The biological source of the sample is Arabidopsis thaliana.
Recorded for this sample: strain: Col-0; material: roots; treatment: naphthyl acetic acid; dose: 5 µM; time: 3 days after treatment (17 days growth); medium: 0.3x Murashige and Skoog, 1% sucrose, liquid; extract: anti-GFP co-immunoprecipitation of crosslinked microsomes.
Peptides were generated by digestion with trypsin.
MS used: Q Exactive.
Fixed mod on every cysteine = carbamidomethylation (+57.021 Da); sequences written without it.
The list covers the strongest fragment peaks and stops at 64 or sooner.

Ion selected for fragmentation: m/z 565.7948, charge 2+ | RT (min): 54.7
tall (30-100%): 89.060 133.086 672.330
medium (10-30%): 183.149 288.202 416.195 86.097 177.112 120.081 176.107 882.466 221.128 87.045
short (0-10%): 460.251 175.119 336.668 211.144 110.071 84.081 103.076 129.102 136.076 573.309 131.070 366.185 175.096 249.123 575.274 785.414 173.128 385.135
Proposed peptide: FTPLPDGDLR - 99%
Molecular formula: C51H79N13O16 | Mass error: -1.5 ppm | Precursor neutral mass: 1129.575 Da | Residues whose order the peaks leave open: F1-T2, G7-D8
Fragment annotation: 86.10 is imm(L/I); 120.08 is imm(F); 175.12 is y1; 221.13 is a2; 249.12 is b2; 288.20 is y2; 336.67 is y6++; 385.14 is internal-PDGD; 460.25 is y4; 575.27 is y5; 672.33 is y6; 785.41 is y7; 882.47 is y8